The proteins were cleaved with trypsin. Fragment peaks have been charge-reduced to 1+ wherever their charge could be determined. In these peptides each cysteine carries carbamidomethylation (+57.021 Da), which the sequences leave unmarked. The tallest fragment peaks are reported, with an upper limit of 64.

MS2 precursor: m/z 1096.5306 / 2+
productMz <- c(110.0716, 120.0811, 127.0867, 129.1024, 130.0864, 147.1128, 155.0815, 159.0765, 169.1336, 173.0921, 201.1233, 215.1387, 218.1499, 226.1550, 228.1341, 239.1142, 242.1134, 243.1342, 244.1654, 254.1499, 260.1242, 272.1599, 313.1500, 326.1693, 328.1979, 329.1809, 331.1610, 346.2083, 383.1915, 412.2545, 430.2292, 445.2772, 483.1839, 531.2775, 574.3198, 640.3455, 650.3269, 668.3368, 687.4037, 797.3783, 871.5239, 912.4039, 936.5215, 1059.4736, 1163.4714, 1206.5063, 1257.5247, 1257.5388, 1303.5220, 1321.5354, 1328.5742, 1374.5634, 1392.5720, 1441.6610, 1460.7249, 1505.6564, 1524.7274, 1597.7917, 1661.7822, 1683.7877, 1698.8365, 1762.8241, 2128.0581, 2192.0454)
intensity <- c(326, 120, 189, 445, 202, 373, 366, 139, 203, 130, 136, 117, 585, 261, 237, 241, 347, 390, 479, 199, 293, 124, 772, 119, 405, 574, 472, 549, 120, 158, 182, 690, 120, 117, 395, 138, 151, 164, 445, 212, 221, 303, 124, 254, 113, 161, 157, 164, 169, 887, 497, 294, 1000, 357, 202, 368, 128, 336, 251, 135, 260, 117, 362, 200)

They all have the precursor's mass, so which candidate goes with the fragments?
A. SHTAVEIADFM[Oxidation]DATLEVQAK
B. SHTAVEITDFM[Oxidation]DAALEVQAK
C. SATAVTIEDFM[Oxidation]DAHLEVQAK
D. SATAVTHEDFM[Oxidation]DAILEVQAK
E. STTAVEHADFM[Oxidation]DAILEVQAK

SATAVTHEDFM[Oxidation]DAILEVQAK, option D.

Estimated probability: 99%
Ions assigned:
110.0716,immonium H
120.0811,immonium F
129.1024,y1-H2O+
130.0864,y1-NH3+
147.1128,y1+
155.0815,AT-H2O internal
159.0765,b2+
173.0921,AT internal
201.1233,y2-NH3+
215.1387,LE-CO internal
218.1499,y2+
228.1341,VQ internal
239.1142,TH internal
242.1134,b3-H2O+
243.1342,LE internal
254.1499,TAV-H2O internal
260.1242,b3+
272.1599,TAV internal
313.1500,b4-H2O+
328.1979,y3-H2O+
329.1809,y3-NH3+
331.1610,b4+
346.2083,y3+
430.2292,b5+
445.2772,y4+
483.1839,THED internal
531.2775,b6+
574.3198,y5+
640.3455,a7+
650.3269,b7-H2O+
668.3368,b7+
687.4037,y6+
797.3783,b8+
871.5239,y8+
912.4039,b9+
1059.4736,b10+
1206.5063,b11+
1257.5388,b12-CH4SO+
1303.5220,b12-H2O+
1321.5354,b12+
1328.5742,b13-CH4SO+
1374.5634,b13-H2O+
1392.5720,b13+
1441.6610,b14-CH4SO+
1460.7249,y13-CH4SO+
1505.6564,b14+
1524.7274,y13+
1597.7917,y14-CH4SO+
1661.7822,y14+
1683.7877,b16-CH4SO+
1698.8365,y15-CH4SO+
1762.8241,y15+
2192.0454,p+